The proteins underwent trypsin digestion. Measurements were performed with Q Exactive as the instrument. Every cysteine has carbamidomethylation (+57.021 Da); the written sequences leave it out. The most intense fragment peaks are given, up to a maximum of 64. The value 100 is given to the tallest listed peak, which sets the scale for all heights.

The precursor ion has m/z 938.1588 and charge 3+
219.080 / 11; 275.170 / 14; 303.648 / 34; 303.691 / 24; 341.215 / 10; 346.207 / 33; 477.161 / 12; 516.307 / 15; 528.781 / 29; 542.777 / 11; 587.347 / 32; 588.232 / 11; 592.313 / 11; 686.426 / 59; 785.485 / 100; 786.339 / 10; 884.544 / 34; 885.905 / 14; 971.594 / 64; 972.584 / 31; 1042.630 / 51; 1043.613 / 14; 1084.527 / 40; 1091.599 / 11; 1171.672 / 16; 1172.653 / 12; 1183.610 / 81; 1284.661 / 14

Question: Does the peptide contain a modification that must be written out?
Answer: Yes, it is modified: oxidation on M2.

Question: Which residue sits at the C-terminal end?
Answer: K, that is, lysine.

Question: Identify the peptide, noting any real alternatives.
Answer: AM[Oxidation]EEPLRQIVTNGGEEASVVVAAVAAGK
Est. probability: 99%

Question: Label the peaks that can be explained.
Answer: 275.170 is y(3), 346.207 is y(4), 516.307 is y(6), 587.347 is y(7), 686.426 is y(8), 785.485 is y(9), 884.544 is y(10), 971.594 is y(11), 1042.630 is y(12), 1171.672 is y(13), 219.080 is b(2), 477.161 is b(4), 1084.527 is b(9), 542.777 is b(9)²⁺, 1183.610 is b(10), 592.313 is b(10)²⁺, 1284.661 is b(11), 885.905 is b(16)²⁺, 341.215 is int QIV

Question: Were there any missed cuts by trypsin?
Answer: 1, located after R7.